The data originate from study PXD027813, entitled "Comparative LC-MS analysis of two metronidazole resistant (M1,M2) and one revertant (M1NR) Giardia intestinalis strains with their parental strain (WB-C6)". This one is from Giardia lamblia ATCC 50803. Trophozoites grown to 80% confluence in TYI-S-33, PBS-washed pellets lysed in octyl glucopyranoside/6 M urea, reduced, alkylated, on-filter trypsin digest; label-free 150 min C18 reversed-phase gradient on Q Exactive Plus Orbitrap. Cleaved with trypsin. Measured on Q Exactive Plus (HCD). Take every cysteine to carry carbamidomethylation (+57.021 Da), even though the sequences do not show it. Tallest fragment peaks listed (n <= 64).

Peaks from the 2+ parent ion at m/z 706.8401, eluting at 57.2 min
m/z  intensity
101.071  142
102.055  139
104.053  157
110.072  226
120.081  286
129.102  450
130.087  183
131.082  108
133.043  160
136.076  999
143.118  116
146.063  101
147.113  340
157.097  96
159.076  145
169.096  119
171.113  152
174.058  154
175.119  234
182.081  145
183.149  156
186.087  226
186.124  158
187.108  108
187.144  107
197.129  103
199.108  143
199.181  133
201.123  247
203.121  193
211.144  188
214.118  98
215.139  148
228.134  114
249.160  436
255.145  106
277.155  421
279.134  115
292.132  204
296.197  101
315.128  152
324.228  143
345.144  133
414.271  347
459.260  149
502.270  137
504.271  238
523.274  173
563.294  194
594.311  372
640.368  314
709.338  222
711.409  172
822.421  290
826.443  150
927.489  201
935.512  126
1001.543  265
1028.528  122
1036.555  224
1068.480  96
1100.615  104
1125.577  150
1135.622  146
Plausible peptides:
1. [Acetyl]-MNPTTDAPEPAVK (confidence 99%)
Molecular formula: C60H97N15O22S; Calculated mass: 1411.6653 Da; Precursor error: +0.2 ppm; Share of listed intensity explained: 24%; Bonds covered: 8 of 12; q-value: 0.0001; Measured neutral mass: 1411.666 Da
Ion assignments:
| m/z | ion |
|---|---|
| 129.102 | y1-H2O+ |
| 414.271 | y4+ |
| 147.113 | y1+ |
| 640.368 | y6+ |
| 927.489 | y9+ |
| 563.294 | y11++ |
| 130.087 | y1-NH3+ |
| 711.409 | y7+ |
| 104.053 | M immonium |
| 174.058 | b1+ |
| 1125.577 | y11+ |
| 102.055 | E immonium |
| 1028.528 | y10+ |
| 146.063 | a1+ |